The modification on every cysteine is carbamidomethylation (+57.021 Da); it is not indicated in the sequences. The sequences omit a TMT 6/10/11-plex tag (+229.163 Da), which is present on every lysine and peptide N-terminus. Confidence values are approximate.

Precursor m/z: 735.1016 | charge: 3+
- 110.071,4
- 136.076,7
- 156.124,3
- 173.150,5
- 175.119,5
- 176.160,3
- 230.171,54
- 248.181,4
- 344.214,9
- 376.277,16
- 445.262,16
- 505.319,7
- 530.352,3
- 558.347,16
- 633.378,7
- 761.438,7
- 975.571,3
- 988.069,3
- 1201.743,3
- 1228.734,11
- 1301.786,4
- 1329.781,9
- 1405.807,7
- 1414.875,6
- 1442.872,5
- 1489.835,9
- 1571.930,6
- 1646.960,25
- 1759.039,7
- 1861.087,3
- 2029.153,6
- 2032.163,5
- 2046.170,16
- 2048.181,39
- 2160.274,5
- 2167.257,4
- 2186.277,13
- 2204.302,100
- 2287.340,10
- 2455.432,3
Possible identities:
1. NTLPSKETIQQEK, 99%
PTMs: only the fixed ones
Chemical formula: C88[13C]12H170N21[15N]3O30
Calculated monoisotopic mass: 2202.2828 Da
Mass error: +0.1 ppm
Cleavages seen: 9 of 12
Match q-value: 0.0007
Source protein: Thymosin beta-15A (TMSB15A, P0CG34)
Protein positions: 27-39
Taxon: Homo sapiens
Precursor neutral mass: 2202.283 Da
Stretches of unproven order: P4-E7
Fragment matches: 230.171 is intact tag; 344.214 is b1; 376.277 is y1; 445.262 is b2; 505.319 is y2; 530.352 is a3; 558.347 is b3; 633.378 is y3; 761.438 is y4; 975.571 is y6; 1228.734 is b7; 1301.786 is a8; 1329.781 is b8; 1414.875 is a9; 1442.872 is b9; 1759.039 is y11

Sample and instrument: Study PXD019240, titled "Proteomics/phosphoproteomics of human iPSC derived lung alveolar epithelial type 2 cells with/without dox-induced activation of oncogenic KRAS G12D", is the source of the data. The origin of the sample is Homo sapiens. Conditions of this sample: strain: iPSC line with NKX2-1 GFP and SFTPC tdTomato reporters; material: iPSC-derived alveolar epithelial type 2 cells; genotype: doxycycline-inducible KRAS G12D in AAVS1; extract: whole proteome; tmt mix: doxycycline vs vehicle. Enzymatic digestion was performed using trypsin. Note that the instrument was Q Exactive HF-X. Where isotope peaks gave a fragment's charge, it was converted to its singly charged m/z.